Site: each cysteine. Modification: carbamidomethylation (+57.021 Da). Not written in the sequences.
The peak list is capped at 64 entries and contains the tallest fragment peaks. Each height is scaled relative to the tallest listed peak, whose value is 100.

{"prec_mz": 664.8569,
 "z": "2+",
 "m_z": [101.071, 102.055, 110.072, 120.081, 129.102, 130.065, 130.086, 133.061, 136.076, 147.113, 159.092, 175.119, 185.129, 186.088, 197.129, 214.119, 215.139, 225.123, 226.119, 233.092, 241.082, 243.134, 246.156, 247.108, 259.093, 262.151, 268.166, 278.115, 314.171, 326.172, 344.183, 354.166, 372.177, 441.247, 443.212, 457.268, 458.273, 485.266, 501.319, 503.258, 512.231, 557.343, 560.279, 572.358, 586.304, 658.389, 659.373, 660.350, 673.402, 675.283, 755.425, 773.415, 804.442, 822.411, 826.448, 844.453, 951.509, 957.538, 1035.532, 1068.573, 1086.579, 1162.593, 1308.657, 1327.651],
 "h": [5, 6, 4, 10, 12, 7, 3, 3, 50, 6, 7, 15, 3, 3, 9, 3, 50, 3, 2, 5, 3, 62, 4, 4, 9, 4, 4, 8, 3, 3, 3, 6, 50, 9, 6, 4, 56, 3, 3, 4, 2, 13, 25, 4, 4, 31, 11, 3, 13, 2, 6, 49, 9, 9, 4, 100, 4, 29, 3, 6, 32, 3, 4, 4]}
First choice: LEEIADTVPVSR
Reliability: secure, 99%
Mods: none | Elemental formula: C57H97N15O21 | Calculated mass: 1327.6983 Da | Share of listed intensity explained: 69% | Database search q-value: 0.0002 | Source protein: T-complex protein 1 subunit epsilon (Tb11.01.5860, Q382B2) | Species: Trypanosoma brucei
Fragment annotation:
175.119,y1
262.151,y2
458.273,y4
557.343,y5
658.389,y6
773.415,y7
844.453,y8
957.538,y9
1086.579,y10
243.134,b2
372.177,b3
485.266,b4
441.247,y4-NH3
826.448,y8-H2O
1068.573,y10-H2O
225.123,b2-H2O
354.166,b3-H2O
215.139,a2
344.183,a3
457.268,a4
185.129,internal-IA
197.129,internal-VP
241.082,internal-EE-H2O
259.093,internal-EE
314.171,internal-EIA
443.212,internal-EEIA
102.055,E immonium

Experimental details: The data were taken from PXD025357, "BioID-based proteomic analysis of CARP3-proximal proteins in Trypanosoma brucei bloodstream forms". The material is from Trypanosoma brucei. Sample conditions: material: cells; time: bloodstream form. Cleaved with trypsin. Note that the instrument was Q Exactive. Multiply charged fragments may be listed at their singly charged m/z, since the data were charge-deconvoluted.